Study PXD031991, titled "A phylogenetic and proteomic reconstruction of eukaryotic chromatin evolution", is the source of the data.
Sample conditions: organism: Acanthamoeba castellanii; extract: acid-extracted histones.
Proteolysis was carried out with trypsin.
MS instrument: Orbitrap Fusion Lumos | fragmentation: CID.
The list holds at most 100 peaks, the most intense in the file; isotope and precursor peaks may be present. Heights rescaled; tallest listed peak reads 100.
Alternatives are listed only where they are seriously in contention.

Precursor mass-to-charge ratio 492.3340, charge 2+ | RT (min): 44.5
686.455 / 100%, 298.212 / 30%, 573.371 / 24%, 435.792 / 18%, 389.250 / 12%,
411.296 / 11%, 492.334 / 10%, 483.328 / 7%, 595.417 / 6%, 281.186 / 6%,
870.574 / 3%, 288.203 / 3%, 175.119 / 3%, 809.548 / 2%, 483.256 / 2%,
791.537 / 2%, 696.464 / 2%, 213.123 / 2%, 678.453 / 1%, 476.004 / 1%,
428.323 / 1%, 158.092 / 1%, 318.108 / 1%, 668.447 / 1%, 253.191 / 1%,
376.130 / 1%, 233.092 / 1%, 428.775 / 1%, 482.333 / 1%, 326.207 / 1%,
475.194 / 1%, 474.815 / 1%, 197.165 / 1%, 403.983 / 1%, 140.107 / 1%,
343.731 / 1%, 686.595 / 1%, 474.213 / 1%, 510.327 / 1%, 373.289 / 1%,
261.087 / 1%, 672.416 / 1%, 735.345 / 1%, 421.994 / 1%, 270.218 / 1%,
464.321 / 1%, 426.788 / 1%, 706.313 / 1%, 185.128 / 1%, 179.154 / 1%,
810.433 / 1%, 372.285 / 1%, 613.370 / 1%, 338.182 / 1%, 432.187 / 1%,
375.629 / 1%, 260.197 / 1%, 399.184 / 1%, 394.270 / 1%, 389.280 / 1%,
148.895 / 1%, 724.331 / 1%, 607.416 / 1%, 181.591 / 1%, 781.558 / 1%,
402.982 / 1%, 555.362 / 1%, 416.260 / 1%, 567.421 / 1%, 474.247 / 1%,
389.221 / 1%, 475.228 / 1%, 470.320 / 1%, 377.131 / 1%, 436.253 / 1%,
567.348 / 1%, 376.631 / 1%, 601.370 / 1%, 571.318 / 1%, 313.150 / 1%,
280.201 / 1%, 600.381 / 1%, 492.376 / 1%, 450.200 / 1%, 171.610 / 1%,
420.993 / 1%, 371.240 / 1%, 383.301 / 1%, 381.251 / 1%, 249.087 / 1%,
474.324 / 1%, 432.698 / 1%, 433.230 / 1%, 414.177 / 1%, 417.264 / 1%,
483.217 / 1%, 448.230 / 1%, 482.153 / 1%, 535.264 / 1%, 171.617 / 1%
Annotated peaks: 175.119 y1 +R; 288.203 y2 +L; 389.250 y3 +T; 573.371 y4 +K(prop); 686.455 y5 +L; 343.731 y5^2; 870.574 y6 +K(prop); 435.792 y6^2; 298.212 b2 +LK(prop); 411.296 b3 +L; 595.417 b4 +K(prop); 696.464 b5 +T; 809.548 b6 +L; 158.092 y1-NH3; 371.240 y3-H2O; 555.362 y4-H2O; 668.447 y5-H2O; 426.788 y6-H2O^2; 280.201 b2-H2O; 281.186 b2-NH3; 394.270 b3-NH3; 678.453 b5-H2O; 791.537 b6-H2O; 270.218 a2; 383.301 a3; 567.421 a4; 781.558 a6; 483.328 precursor-H2O^2; 492.334 precursor^2; 482.333 internal K(prop)LK(prop)
Peptide call: LK(prop)LK(prop)TLR (0.90)
Precursor mass error: -0.5 ppm; Cleavages seen: 6 of 6; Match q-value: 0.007; Neutral mass: 982.653 Da